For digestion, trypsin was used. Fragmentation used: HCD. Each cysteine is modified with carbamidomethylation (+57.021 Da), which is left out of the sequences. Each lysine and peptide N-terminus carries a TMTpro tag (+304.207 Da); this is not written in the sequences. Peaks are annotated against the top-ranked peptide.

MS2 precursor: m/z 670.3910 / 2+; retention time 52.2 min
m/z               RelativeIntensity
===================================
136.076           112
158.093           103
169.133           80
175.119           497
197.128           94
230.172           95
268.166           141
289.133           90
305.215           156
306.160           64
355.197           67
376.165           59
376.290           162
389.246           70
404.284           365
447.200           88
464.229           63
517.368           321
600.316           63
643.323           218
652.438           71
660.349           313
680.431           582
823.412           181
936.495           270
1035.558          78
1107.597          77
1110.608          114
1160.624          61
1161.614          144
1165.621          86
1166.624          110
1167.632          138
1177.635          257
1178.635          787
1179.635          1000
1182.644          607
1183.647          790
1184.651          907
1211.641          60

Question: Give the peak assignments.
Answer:
m/z 136.076: Imm-Y
m/z 158.093: y1-NH3
m/z 175.119: y1
m/z 268.166: int PVA
m/z 289.133: y2-NH3
m/z 305.215: tag ion
m/z 306.160: y2
m/z 355.197: int PVAS
m/z 376.165: y3-NH3
m/z 376.290: a1
m/z 404.284: b1
m/z 447.200: y4-NH3
m/z 464.229: y4
m/z 517.368: b2
m/z 643.323: y6-NH3
m/z 652.438: a3
m/z 660.349: y6
m/z 680.431: b3
m/z 823.412: y7
m/z 936.495: y8

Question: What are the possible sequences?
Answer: VLYPVASMR
Confidence: 0.99

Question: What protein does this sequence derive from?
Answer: Myotubularin (MTM1, Q13496), residues 521 to 529; number of other genes with the same peptide: 1.

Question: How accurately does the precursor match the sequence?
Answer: Against the calculated m/z of 670.3900, the error is +1.5 ppm.